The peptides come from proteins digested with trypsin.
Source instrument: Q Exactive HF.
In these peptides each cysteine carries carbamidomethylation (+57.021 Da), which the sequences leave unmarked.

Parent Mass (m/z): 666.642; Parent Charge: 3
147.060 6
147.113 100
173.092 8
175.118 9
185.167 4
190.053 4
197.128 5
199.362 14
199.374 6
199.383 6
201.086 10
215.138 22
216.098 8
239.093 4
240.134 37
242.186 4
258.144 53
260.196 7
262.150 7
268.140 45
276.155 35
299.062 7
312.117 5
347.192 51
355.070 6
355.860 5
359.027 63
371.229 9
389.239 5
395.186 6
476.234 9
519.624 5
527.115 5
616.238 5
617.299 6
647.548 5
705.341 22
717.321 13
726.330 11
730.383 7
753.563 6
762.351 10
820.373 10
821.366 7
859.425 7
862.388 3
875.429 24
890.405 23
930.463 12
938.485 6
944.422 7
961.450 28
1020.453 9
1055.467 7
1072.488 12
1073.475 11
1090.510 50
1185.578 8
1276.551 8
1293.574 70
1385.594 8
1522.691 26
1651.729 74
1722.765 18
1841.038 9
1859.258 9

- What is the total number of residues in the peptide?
  18 residues long.

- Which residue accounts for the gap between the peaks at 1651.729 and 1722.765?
  The spacing comes out at 71.036. That corresponds to alanine (A), residue mass 71.037.

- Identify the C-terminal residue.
  Residue: lysine (K).

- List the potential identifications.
  (-17.03)-QRPREEQAEADGTAEAEK
Posterior probability: 99%

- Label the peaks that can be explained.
  y1 = 147.113, TA internal = 173.092, AE internal = 201.086, y2-H2O = 258.144, b2 = 268.140, y2 = 276.155, y3 = 347.192, y4 = 476.234, y7 = 705.341, b13-H2O++ = 717.321, b13++ = 726.330, b6-NH3 = 762.351, y8 = 820.373, b7-NH3 = 890.405, b8-NH3 = 961.450, y10 = 1020.453, y11-H2O = 1073.475, b11-NH3 = 1276.551, b11 = 1293.574, b14 = 1522.691, b15 = 1651.729, b16 = 1722.765

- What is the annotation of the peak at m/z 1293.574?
  The ion observed at m/z 1293.574 is b11. It represents the first 11 residues (QRPREEQAEAD), charge 1+.